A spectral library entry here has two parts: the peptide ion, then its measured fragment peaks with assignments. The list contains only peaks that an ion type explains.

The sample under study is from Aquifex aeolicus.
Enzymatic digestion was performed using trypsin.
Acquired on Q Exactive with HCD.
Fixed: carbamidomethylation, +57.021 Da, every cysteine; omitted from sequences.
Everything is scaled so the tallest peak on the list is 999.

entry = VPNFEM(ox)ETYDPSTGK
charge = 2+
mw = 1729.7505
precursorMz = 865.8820
- [169.133,168] = a2+
- [197.128,325] = b2+
- [204.134,128] = y2+
- [305.182,125] = y3+
- [311.172,70] = b3+
- [392.211,68] = y4+
- [430.244,91] = a4+
- [458.238,97] = b4+
- [471.252,75] = y5-H2O+
- [488.215,86] = internal-PNFE
- [489.264,999] = y5+
- [587.282,77] = b5+
- [604.294,107] = y6+
- [784.349,75] = y14-CH4SO++
- [816.347,349] = y14++
- [833.882,112] = precursor-CH4SO++
- [868.410,103] = y8+
- [997.446,85] = y9+
- [1080.477,86] = y10-CH4SO+
- [1178.506,75] = b10-CH4SO+
- [1242.498,205] = b10+
- [1273.523,94] = y11+
- [1534.630,67] = y13+
$$$$
Estimated probability: 99%